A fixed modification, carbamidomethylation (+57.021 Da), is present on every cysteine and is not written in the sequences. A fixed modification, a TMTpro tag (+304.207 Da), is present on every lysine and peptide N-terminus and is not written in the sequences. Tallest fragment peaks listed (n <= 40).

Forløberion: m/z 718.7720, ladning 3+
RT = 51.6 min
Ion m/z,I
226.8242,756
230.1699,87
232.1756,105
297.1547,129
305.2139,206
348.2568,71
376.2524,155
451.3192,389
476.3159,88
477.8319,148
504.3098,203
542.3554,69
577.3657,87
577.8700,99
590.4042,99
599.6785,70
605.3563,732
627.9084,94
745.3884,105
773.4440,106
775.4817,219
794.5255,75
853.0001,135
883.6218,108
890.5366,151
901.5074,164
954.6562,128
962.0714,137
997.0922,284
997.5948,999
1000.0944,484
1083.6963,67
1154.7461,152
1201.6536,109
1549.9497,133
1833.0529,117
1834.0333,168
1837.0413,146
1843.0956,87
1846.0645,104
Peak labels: b4 605.36; y1 451.32; y9++ 775.48; whole tag 305.21; b3 504.31; b7 901.51; b1 376.25; y5 1154.75; y3++ 477.83; y11-NH3++ 853.00; y9 1549.95; internal-PAQ 297.15; y3 954.66; y2 883.62; b6 773.44; y5++ 577.87; a3 476.32; a4 577.37; a1 348.26; y4++ 542.36; y4 1083.70
ID: AGATPAQVAEAKK (confidence 99%)
Mods: only the fixed ones | Elemental formula: C77[13C]21H167N19[15N]6O27 | Monoisotopic mass: 2153.2990 Da | Intensity explained: 46% | Bond coverage: 10 of 12 | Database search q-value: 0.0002 | Source protein: peptidylprolyl isomerase (ppiD, Q6MRQ5) | Taxon: Bdellovibrio bacteriovorus | Order taken from the database: G2-A3, P5-A6

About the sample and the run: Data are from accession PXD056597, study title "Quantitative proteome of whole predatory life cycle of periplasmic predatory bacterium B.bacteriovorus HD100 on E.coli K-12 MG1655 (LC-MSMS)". Species sampled: Bdellovibrio bacteriovorus HD100. Digestion of the proteins employed trypsin. Note that the instrument was Orbitrap Fusion Lumos.